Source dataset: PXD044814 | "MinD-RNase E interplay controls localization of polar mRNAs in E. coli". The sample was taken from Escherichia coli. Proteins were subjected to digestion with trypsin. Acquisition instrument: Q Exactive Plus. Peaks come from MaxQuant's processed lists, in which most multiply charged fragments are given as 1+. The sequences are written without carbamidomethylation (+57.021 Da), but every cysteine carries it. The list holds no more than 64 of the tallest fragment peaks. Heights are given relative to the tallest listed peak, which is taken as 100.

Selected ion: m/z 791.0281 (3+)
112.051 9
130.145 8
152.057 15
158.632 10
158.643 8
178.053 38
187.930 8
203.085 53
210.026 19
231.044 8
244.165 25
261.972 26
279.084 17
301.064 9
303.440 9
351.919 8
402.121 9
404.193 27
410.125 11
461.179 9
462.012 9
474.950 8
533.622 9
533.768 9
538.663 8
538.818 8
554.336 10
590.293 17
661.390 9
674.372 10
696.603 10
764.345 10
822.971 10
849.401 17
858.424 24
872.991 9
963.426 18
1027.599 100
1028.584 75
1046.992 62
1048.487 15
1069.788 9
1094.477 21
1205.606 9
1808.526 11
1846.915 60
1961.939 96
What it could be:
1. M(ox)MMDSSNQQSNAKVELLDSAR [35%]
2. MM(ox)MDSSNQQSNAKVELLDSAR [25%]
Peak assignments (first sequence): y6 (674.372) | y17 (1846.915) | y18 (1961.939) | y19^2 (1046.992) | b2 (279.084) | b3 (410.125)